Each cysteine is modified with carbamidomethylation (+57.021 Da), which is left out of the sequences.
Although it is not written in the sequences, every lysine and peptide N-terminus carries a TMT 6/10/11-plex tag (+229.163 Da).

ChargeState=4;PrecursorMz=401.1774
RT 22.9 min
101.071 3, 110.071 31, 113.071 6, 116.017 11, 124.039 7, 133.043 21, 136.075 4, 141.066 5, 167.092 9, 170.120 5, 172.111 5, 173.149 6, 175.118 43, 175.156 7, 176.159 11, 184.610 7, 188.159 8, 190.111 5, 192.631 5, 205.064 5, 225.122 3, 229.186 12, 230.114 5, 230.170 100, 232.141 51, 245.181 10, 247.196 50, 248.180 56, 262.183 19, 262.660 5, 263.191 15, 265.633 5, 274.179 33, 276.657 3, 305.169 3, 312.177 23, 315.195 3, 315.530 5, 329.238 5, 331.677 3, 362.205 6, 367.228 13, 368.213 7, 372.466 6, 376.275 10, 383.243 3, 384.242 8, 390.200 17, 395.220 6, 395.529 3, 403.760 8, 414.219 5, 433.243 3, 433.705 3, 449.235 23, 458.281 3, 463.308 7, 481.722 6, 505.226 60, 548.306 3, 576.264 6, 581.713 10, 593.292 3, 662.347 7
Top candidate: CDACGM(+15.99)NVHHR
Reliability: 0.99
Other possibilities: none found
Modifications: oxidation on M6 | Monoisotopic mass: 1600.6860 Da | Precursor mass error: -3.4 ppm | Explained intensity: 42% | Source protein: Protein kinase C theta type (Prkcq, Q02111) | Observed mass: 1600.680 Da | Stretches of unproven order: G5-M6
Explained peaks: 175.118 (y1), 312.177 (y2), 449.235 (y3), 225.122 (y3²⁺), 548.306 (y4), 662.347 (y5), 331.677 (y5²⁺), 433.705 (y7²⁺), 390.200 (b1), 505.226 (b2), 576.264 (b3), 362.205 (a1), 110.071 (immonium H), 133.043 (immonium C(cam)), 230.170 (cleaved tag)

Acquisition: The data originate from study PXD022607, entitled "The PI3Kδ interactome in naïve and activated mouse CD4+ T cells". Source organism: Mus musculus. Experimental condition: material: CD4+ T cell blasts; extract: streptavidin affinity purification; mixed: p110δ-AviTag vs control pull-down, unstimulated vs TCR-stimulated. Cleavage enzyme: trypsin. Acquisition details: instrument Q Exactive Plus, fragmentation HCD.